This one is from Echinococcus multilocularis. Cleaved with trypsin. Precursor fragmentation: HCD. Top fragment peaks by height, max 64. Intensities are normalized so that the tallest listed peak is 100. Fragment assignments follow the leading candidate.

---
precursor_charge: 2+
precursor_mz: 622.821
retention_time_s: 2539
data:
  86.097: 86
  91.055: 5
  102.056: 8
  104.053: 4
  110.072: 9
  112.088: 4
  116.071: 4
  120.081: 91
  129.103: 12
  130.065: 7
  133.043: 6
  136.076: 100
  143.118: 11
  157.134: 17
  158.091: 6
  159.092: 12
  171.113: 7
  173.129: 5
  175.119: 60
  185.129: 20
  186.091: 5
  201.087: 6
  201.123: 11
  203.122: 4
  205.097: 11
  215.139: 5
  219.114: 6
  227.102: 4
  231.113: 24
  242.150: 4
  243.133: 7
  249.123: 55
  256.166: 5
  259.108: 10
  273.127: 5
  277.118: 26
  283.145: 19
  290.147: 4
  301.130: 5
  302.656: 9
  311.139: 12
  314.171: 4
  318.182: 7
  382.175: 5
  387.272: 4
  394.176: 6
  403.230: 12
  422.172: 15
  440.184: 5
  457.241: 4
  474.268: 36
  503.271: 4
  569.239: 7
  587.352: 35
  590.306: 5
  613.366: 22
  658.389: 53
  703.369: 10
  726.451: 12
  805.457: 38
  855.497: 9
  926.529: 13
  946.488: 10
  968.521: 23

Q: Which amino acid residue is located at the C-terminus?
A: Arginine, R.

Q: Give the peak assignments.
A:
86.097,immonium L/I
102.056,a1
112.088,immonium R-NH3
120.081,immonium F
136.076,immonium Y
157.134,internal-AI-CO
158.091,y1-NH3
175.119,y1
185.129,internal-AI
219.114,internal-FA
249.123,a2
256.166,internal-AIA
259.108,b2-H2O
277.118,b2
283.145,internal-FY-CO
290.147,y2
311.139,internal-FY
382.175,internal-YFA
403.230,y3
422.172,b3-H2O
440.184,b3
457.241,y4-NH3
474.268,y4
569.239,b4-H2O
587.352,y5
658.389,y6
805.457,y7
968.521,y8

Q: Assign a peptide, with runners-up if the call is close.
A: EFYFAIALDR, probability 0.99

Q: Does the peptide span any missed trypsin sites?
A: None present.

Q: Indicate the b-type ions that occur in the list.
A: b2 and b3.

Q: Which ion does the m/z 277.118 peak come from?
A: m/z 277.118 represents b2, namely the first 2 residues (EF), charge 1+.

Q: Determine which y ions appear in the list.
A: y1, y2, y3, y4, y5, y6, y7 and y8.